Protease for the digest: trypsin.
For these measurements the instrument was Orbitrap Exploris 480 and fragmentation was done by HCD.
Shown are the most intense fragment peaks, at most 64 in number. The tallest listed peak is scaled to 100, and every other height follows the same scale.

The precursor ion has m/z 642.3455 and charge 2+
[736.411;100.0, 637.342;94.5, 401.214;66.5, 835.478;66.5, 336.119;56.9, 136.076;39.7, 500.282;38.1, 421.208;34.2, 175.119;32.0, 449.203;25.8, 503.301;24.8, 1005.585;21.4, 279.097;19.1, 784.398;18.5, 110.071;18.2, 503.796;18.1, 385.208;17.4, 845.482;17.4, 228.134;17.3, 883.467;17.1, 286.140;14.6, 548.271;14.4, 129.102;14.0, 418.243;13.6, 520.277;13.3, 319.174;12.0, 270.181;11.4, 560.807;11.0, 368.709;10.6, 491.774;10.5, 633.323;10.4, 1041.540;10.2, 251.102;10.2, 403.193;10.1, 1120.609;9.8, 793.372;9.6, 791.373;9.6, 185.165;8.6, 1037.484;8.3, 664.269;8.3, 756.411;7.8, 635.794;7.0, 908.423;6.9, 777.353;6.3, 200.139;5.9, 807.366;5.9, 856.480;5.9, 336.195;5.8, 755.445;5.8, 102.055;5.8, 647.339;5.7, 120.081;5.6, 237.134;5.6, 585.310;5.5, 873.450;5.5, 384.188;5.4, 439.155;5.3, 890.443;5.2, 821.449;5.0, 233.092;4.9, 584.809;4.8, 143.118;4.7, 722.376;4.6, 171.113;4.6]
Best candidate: YDGLVVHVPER (very likely)
Modified residues: none
Explained intensity: 77%
Measured neutral mass: 1282.676 Da
Specificity: one end was not made by the enzyme
Order not fixed by the main ion series: P9-E10
Assignments: 175.119 [y1] | 401.214 [y3] | 500.282 [y4] | 637.342 [y5] | 319.174 [y5^2] | 736.411 [y6] | 368.709 [y6^2] | 835.478 [y7] | 418.243 [y7^2] | 1005.585 [y9] | 503.301 [y9^2] | 1120.609 [y10] | 560.807 [y10^2] | 279.097 [b2] | 336.119 [b3] | 449.203 [b4] | 548.271 [b5] | 647.339 [b6] | 784.398 [b7] | 883.467 [b8] | 384.188 [y3-NH3] | 251.102 [a2] | 421.208 [a4] | 520.277 [a5] | 143.118 [int GL-CO] | 171.113 [int GL] | 237.134 [int VH] | 270.181 [int GLV] | 286.140 [int DGL] | 385.208 [int DGLV] | 102.055 [E immonium] | 110.071 [H immonium] | 136.076 [Y immonium]